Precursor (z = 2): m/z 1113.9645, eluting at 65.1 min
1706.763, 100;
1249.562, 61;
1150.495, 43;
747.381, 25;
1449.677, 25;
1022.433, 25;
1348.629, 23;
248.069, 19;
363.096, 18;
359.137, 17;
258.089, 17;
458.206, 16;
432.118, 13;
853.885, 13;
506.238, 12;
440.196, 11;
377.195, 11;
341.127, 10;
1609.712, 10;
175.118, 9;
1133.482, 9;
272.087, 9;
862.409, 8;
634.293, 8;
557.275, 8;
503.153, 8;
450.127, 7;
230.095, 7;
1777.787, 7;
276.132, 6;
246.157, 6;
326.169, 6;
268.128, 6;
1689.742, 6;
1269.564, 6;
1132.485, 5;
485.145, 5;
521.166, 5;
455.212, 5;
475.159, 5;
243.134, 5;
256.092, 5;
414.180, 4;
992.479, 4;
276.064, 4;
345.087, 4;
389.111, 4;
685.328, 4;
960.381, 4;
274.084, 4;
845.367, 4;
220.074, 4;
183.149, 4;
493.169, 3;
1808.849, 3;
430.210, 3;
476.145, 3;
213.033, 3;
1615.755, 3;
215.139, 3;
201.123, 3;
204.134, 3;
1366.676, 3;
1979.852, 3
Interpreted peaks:
- y1, 175.118
- y2, 246.157
- y3, 377.195
- y4, 506.238
- y5, 634.293
- y6, 747.381
- y7, 862.409
- y8, 1022.433
- y9, 1150.495
- y10, 1249.562
- y11, 1348.629
- y12, 1449.677
- y13, 1609.712
- y14, 1706.763
- y14(2+), 853.885
- y15, 1777.787
- y17, 1979.852
- b2, 248.069
- b3, 363.096
- b4, 450.127
- b5, 521.166
- y9-H2O, 1132.485
- y14-NH3, 1689.742
- b3-H2O, 345.087
- b4-H2O, 432.118
- b5-H2O, 503.153
- a2, 220.074
- a5, 493.169
- internal-TV, 201.123
- internal-PC(+57.02)-CO, 230.095
- internal-PC(+57.02), 258.089
- internal-C(+57.02)D, 276.064
- internal-PC(+57.02)T-H2O, 341.127
- internal-PC(+57.02)T, 359.137
- internal-PC(+57.02)TV, 458.206
- internal-PC(+57.02)TVV, 557.275
- internal-PC(+57.02)TVVQ, 685.328
Putative peptide: SC(+57.02)DSAPC(+57.02)TVVQC(+57.02)DLQEMAR
P(correct): 0.99
PTMs: carbamidomethylation on C2, carbamidomethylation on C7 and carbamidomethylation on C12; Elemental formula: C86H143N27O34S4; Precursor mass error: -1.3 ppm; Intensity explained: 81%; Backbone bonds with an ion: 17 of 18; Neutral mass: 2225.914 Da; Stretches of unproven order: S1-C2

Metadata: Sample from Homo sapiens. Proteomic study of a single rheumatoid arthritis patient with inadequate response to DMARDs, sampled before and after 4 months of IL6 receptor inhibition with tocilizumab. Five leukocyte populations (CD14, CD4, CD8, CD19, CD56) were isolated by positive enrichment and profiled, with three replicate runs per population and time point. Sample conditions: clinical group: rheumatoid arthritis; material: CD14+ monocytes; treatment: tocilizumab; time: 4 months; method: LC-MS/MS Q Exactive. Note that fragmentation was by HCD.